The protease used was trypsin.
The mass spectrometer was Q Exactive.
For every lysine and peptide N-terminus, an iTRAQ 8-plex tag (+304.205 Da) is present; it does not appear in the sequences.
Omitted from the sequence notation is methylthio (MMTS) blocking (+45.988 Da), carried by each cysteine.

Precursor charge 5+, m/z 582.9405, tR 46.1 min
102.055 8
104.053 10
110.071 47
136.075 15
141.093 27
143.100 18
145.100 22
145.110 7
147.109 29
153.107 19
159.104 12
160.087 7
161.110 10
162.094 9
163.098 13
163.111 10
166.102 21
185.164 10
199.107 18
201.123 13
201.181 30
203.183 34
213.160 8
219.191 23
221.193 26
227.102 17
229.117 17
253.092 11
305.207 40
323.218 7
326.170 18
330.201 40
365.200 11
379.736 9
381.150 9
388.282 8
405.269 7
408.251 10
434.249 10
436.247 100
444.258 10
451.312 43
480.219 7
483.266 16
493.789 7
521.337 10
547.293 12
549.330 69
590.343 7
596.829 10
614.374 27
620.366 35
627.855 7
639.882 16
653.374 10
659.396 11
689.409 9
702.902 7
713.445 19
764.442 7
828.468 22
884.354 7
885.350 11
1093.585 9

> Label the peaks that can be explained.
102.055,Imm-E
104.053,Imm-M
110.071,Imm-H
136.075,Imm-Y
199.107,int(PE-28)
201.123,int(VE-28)
227.102,int(PE)
229.117,int(VE)
253.092,int(HN(+0.98))
305.207,cleaved tag
365.200,y7^3+
381.150,int(GAHN(+0.98))
408.251,a1
436.247,b1
451.312,y1
483.266,y5^2+
521.337,a2
547.293,y7^2+
549.330,b2
596.829,y8^2+
614.374,y2
620.366,b3
639.882,b6^2+
653.374,y9^2+
659.396,int(PEK)
689.409,b7^2+
702.902,y10^2+
713.445,y3
764.442,y15^3+
828.468,y4
1093.585,y7

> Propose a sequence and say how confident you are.
MLAPEKVEVLVGAHN(+0.98)VYK
P(correct): 0.99
Other candidates: none found

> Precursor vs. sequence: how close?
Calc. m/z 582.9436, error -5.3 ppm.

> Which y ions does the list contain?
y1, y2, y3, y4, y5, y7, y8, y9, y10 and y15.